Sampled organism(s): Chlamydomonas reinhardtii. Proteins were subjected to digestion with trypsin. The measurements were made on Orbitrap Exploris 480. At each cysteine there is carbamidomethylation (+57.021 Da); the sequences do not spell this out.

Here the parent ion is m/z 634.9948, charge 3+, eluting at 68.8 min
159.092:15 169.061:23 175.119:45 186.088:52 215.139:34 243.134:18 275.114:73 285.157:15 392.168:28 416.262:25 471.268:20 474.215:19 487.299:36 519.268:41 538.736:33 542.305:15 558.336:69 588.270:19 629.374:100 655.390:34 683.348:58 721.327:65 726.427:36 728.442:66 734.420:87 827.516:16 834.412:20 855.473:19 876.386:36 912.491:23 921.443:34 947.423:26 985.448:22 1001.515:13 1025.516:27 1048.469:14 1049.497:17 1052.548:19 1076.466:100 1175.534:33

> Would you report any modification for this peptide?
No modification to report.

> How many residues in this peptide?
19 residues in total.

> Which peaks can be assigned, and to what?
| m/z | ion |
|---|---|
| 175.119 | y1 |
| 416.262 | y4 |
| 487.299 | y5 |
| 558.336 | y6 |
| 629.374 | y7 |
| 728.442 | y8 |
| 827.516 | y9 |
| 876.386 | b8 |
| 947.423 | b9 |
| 474.215 | b9++ |
| 1076.466 | b10 |
| 538.736 | b10++ |
| 1175.534 | b11 |
| 588.270 | b11++ |
| 1048.469 | a10 |

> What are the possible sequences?
* YGRPDATDAEVVAAAVAAR - 0.99
Looks chimeric with: RVQASLAEGASLSDAWSR (3+, m/z 635.32): y4 519.268, b5 542.305, b6 655.390, y6 721.327, b7 726.427, y7 834.412, b8 855.473, b9 912.491, y8 921.443, y10 1049.497